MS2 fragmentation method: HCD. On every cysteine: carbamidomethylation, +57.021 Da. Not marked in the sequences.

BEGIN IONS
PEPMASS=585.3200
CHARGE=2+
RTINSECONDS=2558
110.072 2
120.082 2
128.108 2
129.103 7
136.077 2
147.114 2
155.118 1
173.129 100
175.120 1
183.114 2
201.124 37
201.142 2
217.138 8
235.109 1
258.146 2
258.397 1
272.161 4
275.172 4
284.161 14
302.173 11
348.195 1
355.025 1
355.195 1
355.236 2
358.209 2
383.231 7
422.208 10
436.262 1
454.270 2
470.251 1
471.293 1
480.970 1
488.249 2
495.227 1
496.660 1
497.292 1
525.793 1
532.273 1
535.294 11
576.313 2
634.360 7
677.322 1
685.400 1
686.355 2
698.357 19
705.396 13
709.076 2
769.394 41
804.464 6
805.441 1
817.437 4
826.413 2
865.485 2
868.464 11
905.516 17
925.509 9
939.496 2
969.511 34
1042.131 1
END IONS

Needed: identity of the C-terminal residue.
Lysine, K.

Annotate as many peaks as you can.
173.129: a2+, 769.394: y6+, 201.124: b2+, 969.511: y8+, 698.357: y5+, 905.516: y8-CH4SO+, 284.161: b3-H2O+, 705.396: y6-CH4SO+, 868.464: y7+, 302.173: b3+, 535.294: y4+, 422.208: y3+, 634.360: y5-CH4SO+, 129.103: y1-H2O+, 383.231: b4-H2O+, 804.464: y7-CH4SO+, 275.172: y2+, 272.161: int TVA, 136.077: immonium Y, 454.270: b5-H2O+, 576.313: precursor-H2O++, 358.209: y3-CH4SO+, 258.146: y2-NH3+, 147.114: y1+, 183.114: b2-H2O+, 471.293: y4-CH4SO+, 525.793: y9-H2O++, 495.227: int AYLM[+15.9949], 348.195: int AYL, 235.109: int AY

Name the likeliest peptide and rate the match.
TVTVAYLM[+15.9949]QK
ID confidence: 99%

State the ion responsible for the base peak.
You are looking at a2+ at m/z 173.129, which corresponds to the first 2 residues (TV), charge 1+, minus CO.